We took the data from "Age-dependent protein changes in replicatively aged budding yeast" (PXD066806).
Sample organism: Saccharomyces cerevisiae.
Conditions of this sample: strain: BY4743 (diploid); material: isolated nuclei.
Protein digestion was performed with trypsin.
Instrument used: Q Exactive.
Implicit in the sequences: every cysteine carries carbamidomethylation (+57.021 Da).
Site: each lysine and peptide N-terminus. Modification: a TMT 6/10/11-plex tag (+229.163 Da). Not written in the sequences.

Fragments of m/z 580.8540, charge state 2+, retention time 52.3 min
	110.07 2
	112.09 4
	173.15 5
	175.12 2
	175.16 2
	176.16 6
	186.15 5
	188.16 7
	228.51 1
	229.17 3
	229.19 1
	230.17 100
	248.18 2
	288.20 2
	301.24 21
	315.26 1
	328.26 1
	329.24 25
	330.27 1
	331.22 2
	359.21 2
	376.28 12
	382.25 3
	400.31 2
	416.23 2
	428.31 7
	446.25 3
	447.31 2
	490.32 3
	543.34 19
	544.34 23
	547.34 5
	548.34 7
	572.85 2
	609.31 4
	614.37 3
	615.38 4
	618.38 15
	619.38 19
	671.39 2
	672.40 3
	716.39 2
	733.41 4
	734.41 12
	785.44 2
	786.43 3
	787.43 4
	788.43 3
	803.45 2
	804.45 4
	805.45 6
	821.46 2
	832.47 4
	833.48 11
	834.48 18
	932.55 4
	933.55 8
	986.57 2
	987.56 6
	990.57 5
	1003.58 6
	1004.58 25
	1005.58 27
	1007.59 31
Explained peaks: y(1) +K at 376.28; y(2) +N at 490.32; y(3) +G at 547.34; y(4) +A at 618.38; y(5) +D at 733.41; y(6) +V at 832.47; b(1) +V at 329.24; b(2) +V at 428.31; b(3) +D at 543.34; b(4) +A at 614.37; b(5) +G at 671.39; b(6) +N at 785.44; a(1) at 301.24; a(2) at 400.31; tag ion at 230.17
Possible identities:
1. VVDAGNK (confidence 0.99)
Modified residues: only the fixed ones
Calculated mass: 1159.6967 Da
Backbone bonds with an ion: 6 of 6
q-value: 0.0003
Protein: Large ribosomal subunit protein uL10 (RPP0, P05317)
Precursor neutral mass: 1159.693 Da